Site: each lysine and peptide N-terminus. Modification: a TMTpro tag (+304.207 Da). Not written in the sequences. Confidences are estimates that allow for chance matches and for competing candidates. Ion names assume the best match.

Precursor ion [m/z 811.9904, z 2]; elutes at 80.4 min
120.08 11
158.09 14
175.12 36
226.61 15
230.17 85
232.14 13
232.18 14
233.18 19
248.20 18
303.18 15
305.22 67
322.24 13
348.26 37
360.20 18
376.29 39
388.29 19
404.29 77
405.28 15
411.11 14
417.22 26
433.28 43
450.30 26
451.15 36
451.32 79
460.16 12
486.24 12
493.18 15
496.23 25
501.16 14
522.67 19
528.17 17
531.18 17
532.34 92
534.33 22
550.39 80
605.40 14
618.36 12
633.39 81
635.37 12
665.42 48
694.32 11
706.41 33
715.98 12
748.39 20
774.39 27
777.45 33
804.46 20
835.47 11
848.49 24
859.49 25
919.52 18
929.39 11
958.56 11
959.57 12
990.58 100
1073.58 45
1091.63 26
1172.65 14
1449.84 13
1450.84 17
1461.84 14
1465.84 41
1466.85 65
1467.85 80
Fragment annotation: y_1 +K = 451.32 | y_2 +V = 550.39 | y_3 +D = 665.42 | y_6 +PEV = 990.58 | y_7 +T = 1091.63 | b_1 +V = 404.29 | b_2 +Q = 532.34 | b_3 +T = 633.39 | b_5 +PE = 859.49 | b_6 +V = 958.56 | b_7 +D = 1073.58 | b_8 +V = 1172.65 | a_1 = 376.29 | a_3 = 605.40 | tag ion = 305.22 | b_6 isotope = 959.57
Candidate sequences:
1) VQTPEVDVK	99%
Chemical formula: C60[13C]14H125N13[15N]4O22 | Calculated mass: 1621.9536 Da | Error: +7.8 ppm | Bonds covered: 7 of 8 | Protein match: AHNAK nucleoprotein (Ahnak, E9Q616) | Species: Mus musculus | Order not fixed by the main ion series: P4-E5

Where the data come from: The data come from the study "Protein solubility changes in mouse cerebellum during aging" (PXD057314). Species sampled: Mus musculus. The study examines how protein solubility in mouse cerebellum changes with age, profiling soluble and insoluble (insolubilome) tissue fractions. Samples were pooled in one 18-plex TMT set, and each run is one basic pH reverse phase fraction of that pooled mix. Conditions of this sample: run type: fraction series; material: cerebellum; fraction: 64. Proteins were digested with trypsin. Acquisition details: instrument Orbitrap Exploris 480, fragmentation HCD.